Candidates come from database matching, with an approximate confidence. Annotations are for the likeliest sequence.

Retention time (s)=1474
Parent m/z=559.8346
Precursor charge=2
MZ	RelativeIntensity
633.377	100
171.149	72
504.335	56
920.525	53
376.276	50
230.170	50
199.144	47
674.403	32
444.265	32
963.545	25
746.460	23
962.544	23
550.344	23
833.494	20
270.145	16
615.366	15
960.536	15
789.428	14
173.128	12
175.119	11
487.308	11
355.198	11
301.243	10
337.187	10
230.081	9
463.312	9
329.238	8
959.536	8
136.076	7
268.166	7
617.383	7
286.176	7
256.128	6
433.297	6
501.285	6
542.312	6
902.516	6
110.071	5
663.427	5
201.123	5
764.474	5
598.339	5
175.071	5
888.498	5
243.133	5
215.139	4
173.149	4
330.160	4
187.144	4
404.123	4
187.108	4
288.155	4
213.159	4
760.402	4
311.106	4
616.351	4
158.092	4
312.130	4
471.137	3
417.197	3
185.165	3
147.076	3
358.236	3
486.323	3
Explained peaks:
| m/z | ion |
|---|---|
| 376.276 | y1 +K[+229.1629] |
| 504.335 | y2 +Q |
| 633.377 | y3 +E |
| 746.460 | y4 +I |
| 833.494 | y5 +S |
| 920.525 | y6 +S |
| 199.144 | b2 +VV |
| 286.176 | b3 +S |
| 486.323 | y2-18 |
| 487.308 | y2-17 |
| 615.366 | y3-18 |
| 616.351 | y3-17 |
| 902.516 | y6-18 |
| 268.166 | b3-18 |
| 355.198 | b4-18 |
| 171.149 | a2 |
| 147.076 | internal SS-28 |
| 173.128 | internal SI-28 |
| 175.071 | internal SS |
| 187.108 | internal VS |
| 201.123 | internal SI |
| 215.139 | internal IE-28 |
| 243.133 | internal IE |
| 270.145 | internal SSI-18 |
| 288.155 | internal SSI |
| 417.197 | internal SSIE |
| 230.170 | intact tag |
Best hit: VVSSIEQK[+229.1629]
Confidence in the match: 0.99
Other possibilities: none in contention
Modifications: a TMT 6/10/11-plex tag on K8
Calculated monoisotopic mass: 1117.6546 Da
Precursor mass error: +0.1 ppm
Share of listed intensity explained: 64%
Order not shown by the fragments: none

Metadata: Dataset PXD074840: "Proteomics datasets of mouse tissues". Organism of origin: Mus musculus. Conditions of this sample: strain: C57BL/6N; sex: male and female mixed in TMT set. The peptides come from proteins digested with trypsin. Spectra from Orbitrap Exploris 240, fragmentation method HCD.